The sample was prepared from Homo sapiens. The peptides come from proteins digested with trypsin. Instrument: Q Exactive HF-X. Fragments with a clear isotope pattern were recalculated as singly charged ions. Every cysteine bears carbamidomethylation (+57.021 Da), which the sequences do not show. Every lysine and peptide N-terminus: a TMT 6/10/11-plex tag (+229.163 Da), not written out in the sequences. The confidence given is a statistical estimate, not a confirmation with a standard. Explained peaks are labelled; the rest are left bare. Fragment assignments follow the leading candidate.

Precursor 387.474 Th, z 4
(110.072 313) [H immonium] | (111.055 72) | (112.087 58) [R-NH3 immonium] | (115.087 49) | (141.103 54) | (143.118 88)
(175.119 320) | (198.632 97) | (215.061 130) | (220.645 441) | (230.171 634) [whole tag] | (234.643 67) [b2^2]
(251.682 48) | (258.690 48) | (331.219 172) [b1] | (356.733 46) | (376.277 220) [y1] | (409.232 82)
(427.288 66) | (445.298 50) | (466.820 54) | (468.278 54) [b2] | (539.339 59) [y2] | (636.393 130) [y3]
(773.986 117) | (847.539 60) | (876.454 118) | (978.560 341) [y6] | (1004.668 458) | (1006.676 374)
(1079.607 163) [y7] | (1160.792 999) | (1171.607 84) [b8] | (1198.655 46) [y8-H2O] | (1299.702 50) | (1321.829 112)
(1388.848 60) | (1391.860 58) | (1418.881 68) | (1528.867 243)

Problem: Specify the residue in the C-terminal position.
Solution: Lysine, written K.

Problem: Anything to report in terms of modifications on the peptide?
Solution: No, none.

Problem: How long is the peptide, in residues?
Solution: Length: 9 residues.

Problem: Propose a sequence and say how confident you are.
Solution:
* THTGERPYK (very high)

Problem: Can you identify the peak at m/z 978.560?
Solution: At m/z 978.560: y6, corresponding to the last 6 residues (GERPYK), charge 1+.

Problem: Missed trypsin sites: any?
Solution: No site was missed.

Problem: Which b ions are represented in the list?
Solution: b1, b2 and b8.

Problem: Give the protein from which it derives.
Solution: Zinc finger protein 768 (ZNF768, Q9H5H4), residues 310 to 318; the same sequence is also encoded elsewhere (other genes: 16).